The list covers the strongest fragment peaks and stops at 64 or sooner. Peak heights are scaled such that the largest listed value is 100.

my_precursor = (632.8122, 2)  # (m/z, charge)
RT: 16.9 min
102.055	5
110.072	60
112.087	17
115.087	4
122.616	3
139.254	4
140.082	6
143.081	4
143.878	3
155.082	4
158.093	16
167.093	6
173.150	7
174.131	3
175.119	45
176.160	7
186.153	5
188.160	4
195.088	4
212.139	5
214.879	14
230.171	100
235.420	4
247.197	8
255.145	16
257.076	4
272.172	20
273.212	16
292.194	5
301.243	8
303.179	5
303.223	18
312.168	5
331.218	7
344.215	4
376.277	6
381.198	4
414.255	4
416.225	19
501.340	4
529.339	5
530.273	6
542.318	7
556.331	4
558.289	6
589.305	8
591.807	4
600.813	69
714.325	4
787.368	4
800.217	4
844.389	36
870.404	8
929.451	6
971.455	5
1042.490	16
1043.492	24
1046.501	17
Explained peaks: 230.171 tag ion | 600.813 p-CH4SO²⁺ | 175.119 y(1) | 272.172 y(2) | 416.225 y(4) | 303.223 a(1) | 112.087 imm(R-NH3) | 158.093 y(1)-NH3 | 255.145 y(2)-NH3 | 870.404 y(8)-CH4SO | 331.218 b(1) | 542.318 b(3)-CH4SO | 530.273 y(5) | 929.451 b(7)-CH4SO | 312.168 y(3)-NH3 | 102.055 imm(E) | 414.255 b(2)-CH4SO | 787.368 y(7)
Top hit: [+229.1629]-TM[+15.9949]QENSGPR
Reliability: high, 99%
Runners-up: none found
PTMs: a TMT 6/10/11-plex tag on the N-terminus and oxidation on M2; Molecular formula: C47[13C]4H86N15[15N]O19S; Monoisotopic mass: 1263.6080 Da; Error: +1.4 ppm; Matched intensity: 52%; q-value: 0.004; Observed mass: 1263.610 Da; Order not fixed by the main ion series: Q3-E4, S6-G7

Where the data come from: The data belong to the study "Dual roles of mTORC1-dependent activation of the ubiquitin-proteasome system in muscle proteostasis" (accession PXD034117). The sample is from Mus musculus. Digestion enzyme: trypsin. Instrument: Q Exactive HF.